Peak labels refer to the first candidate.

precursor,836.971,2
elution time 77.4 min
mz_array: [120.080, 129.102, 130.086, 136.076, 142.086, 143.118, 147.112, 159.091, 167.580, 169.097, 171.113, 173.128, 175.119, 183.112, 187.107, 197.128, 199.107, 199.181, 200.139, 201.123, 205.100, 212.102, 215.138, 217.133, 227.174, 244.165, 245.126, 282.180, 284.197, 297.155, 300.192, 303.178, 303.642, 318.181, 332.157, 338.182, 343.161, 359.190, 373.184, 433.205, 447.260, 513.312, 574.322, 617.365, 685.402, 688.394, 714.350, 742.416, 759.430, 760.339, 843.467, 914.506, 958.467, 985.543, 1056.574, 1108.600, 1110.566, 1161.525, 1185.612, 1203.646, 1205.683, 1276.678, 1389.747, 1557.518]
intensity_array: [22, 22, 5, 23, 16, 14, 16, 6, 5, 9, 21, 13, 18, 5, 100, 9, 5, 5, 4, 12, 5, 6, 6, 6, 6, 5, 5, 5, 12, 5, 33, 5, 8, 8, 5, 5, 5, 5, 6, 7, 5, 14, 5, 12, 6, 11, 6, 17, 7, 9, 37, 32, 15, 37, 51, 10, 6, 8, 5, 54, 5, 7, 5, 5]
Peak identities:
| m/z | ion |
|---|---|
| 120.080 | immonium F |
| 143.118 | a2 |
| 171.113 | b2 |
| 175.119 | y1 |
| 199.107 | internal TP |
| 282.180 | internal PIA |
| 284.197 | b3 |
| 300.192 | internal LK[+58.0055] |
| 303.178 | y3 |
| 447.260 | internal LK[+58.0055]F |
| 513.312 | y5 |
| 617.365 | b5 |
| 685.402 | y7 |
| 688.394 | b6 |
| 742.416 | y8 |
| 759.430 | b7 |
| 843.467 | y9 |
| 914.506 | y10 |
| 985.543 | y11 |
| 1056.574 | y12 |
| 1203.646 | y13 |
| 1389.747 | y14 |
Sequence: AVLK[+58.0055]FAAATGATPIAGR
Estimated probability: 0.75
Alternatives: n/a
Neutral mass: 1671.927 Da

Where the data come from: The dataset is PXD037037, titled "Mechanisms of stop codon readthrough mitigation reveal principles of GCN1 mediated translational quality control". The study's record names Caenorhabditis elegans and Homo sapiens. The proteins were cleaved with trypsin. Which instrument and fragmentation? Q Exactive HF and HCD.